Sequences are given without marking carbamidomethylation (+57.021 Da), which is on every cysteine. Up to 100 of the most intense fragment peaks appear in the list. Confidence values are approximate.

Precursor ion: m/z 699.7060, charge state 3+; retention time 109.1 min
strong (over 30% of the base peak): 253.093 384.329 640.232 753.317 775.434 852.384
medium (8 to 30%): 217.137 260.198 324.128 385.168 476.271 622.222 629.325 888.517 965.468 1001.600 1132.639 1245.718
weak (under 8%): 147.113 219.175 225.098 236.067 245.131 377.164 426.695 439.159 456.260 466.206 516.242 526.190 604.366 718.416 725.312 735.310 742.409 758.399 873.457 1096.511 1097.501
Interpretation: DHADSNIVIMLIGNKTDLK
Reliability: 99%
Close rivals: nothing close
Mods: none
Molecular formula: C90H153N25O30S
Calculated monoisotopic mass: 2096.0936 Da
Mass error: +1.2 ppm
Matched intensity: 72%
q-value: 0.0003
Precursor neutral mass: 2096.096 Da
Order not shown by the fragments: D1-H2, T16-D17
Peak labels:
147.11 → y1
217.14 → int IM-CO
225.10 → a2
245.13 → int IM
253.09 → b2
260.20 → y2
324.13 → b3
377.16 → b7^2
426.70 → b8^2
439.16 → b4
476.27 → y4
526.19 → b5
604.37 → y5
622.22 → b6-H2O
640.23 → b6
718.42 → y6
735.31 → b7-H2O
753.32 → b7
758.40 → y7-NH3
775.43 → y7
852.38 → b8
888.52 → y8
965.47 → b9
1001.60 → y9
1096.51 → b10
1132.64 → y10
1245.72 → y11

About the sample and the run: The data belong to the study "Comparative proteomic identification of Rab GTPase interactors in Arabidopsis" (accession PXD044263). The sample originates from Arabidopsis thaliana. The sample: strain: Col-0; material: roots; treatment: naphthyl acetic acid; dose: 5 µM; time: 3 days after treatment (17 days growth); medium: 0.3x Murashige and Skoog, 1% sucrose, liquid; extract: anti-GFP co-immunoprecipitation of crosslinked microsomes. enzyme=trypsin. Which instrument? Q Exactive.